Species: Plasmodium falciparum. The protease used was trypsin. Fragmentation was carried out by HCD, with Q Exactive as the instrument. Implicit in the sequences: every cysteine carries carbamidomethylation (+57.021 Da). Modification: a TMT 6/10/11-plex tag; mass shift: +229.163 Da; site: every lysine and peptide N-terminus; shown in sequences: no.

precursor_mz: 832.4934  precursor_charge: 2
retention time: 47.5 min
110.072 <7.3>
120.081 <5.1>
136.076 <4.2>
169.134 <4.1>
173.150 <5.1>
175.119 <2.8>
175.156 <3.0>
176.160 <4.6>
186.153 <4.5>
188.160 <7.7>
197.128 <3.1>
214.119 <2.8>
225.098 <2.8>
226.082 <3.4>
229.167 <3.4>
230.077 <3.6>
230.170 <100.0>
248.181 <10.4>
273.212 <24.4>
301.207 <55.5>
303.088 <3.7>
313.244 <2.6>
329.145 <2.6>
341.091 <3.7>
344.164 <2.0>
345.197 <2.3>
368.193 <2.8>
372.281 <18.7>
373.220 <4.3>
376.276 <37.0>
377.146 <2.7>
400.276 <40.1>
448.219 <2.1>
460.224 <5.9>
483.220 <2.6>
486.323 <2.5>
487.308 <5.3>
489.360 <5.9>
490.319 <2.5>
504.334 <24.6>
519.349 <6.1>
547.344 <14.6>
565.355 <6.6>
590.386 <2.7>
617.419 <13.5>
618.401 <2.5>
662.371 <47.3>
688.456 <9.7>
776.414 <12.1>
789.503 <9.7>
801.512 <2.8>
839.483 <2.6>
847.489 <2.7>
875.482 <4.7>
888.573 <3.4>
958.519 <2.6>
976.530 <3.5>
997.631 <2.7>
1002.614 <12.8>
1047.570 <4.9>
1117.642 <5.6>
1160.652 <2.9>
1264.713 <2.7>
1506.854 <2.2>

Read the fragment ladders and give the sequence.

The precursor m/z of 832.4934 at charge 2+ translates to a neutral mass of 1662.972 Da.

y ions in order from the C-terminus, measured from water plus a proton (19.018):
y1 376.276: +357.258 = K(+229.16)
y2 504.334: +128.058 = Q
y3 617.419: +113.085 = L/I
y4 688.456: +71.037 = A
y5 789.503: +101.047 = T
y6 888.573: +99.070 = V
y7 1002.614: +114.041 = N
y8 1117.642: +115.028 = D
y9 1264.713: +147.071 = F
MH+ minus the last y ion: 399.27 = perhaps A + V, or G + L/I, after taking off the terminal +229.16 (order unknown)

b series, N-terminal residue first, counted from a proton (1.007):
b1 301.207: +300.200 = A with the terminal +229.16
b2 400.276: +99.069 = V
b3 547.344: +147.068 = F
b4 662.371: +115.027 = D
b5 776.414: +114.043 = N
b6 875.482: +99.068 = V
b7 976.530: +101.048 = T
b8 1047.570: +71.040 = A
b9 1160.652: +113.082 = L/I
MH+ minus water minus the last b ion: 485.32 = perhaps K(+229.16) + Q (order unknown)

AVFDNVTAIQK is the matched peptide, and its calculated mass is 1662.971 Da. These steps cannot tell L from I.

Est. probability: 0.99
Peak annotations: 230.17 whole tag | 301.21 b1 | 662.37 b4 | 400.28 b2 | 376.28 y1 | 504.33 y2 | 273.21 a1 | 372.28 a2 | 547.34 b3 | 617.42 y3 | 1002.61 y7 | 776.41 b5 | 688.46 y4 | 789.50 y5 | 519.35 a3 | 1117.64 y8 | 487.31 y2-NH3 | 120.08 imm. F | 1047.57 b8 | 875.48 b6 | 230.08 internal DN | 976.53 b7 | 888.57 y6 | 1160.65 b9 | 214.12 internal NV | 847.49 a6 | 1264.71 y9 | 377.15 internal FDN | 958.52 b7-H2O | 329.15 internal DNV | 486.32 y2-H2O